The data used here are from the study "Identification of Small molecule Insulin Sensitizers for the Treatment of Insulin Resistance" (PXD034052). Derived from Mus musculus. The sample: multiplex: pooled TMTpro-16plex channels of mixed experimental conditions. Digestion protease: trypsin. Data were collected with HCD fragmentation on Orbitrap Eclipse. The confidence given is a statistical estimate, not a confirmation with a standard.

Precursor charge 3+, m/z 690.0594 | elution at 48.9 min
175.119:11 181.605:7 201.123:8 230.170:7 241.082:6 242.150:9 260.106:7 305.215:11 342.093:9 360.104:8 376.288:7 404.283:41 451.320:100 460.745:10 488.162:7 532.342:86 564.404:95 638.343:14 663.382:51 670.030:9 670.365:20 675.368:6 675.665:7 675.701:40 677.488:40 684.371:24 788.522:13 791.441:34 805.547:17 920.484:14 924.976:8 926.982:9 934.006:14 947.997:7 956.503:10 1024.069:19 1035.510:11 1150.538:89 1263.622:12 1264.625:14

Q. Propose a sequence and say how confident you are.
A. [+304.2071]-VQMQEDDIQLLK[+304.2071] [confident]

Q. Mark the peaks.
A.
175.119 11 none
181.605 7 none
201.123 8 none
230.170 7 none
241.082 6 none
242.150 9 int(IQ)
260.106 7 int(QM)
305.215 11 intact tag
342.093 9 int(EDD-H2O)
360.104 8 int(EDD)
376.288 7 a1
404.283 41 b1
451.320 100 y1
460.745 10 none
488.162 7 int(QEDD)
532.342 86 b2
564.404 95 y2
638.343 14 none
663.382 51 b3
670.030 9 none
670.365 20 none
675.368 6 none
675.665 7 none
675.701 40 none
677.488 40 y3
684.371 24 none
788.522 13 y4-NH3
791.441 34 b4
805.547 17 y4
920.484 14 b5
924.976 8 none
926.982 9 none
934.006 14 none
947.997 7 none
956.503 10 none
1024.069 19 none
1035.510 11 b6
1150.538 89 b7
1263.622 12 b8
1264.625 14 b8 isotope

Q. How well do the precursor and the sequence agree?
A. Compared with the calculated m/z (690.0583), the error amounts to +1.6 ppm.

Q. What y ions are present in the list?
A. y1, y2, y3 and y4.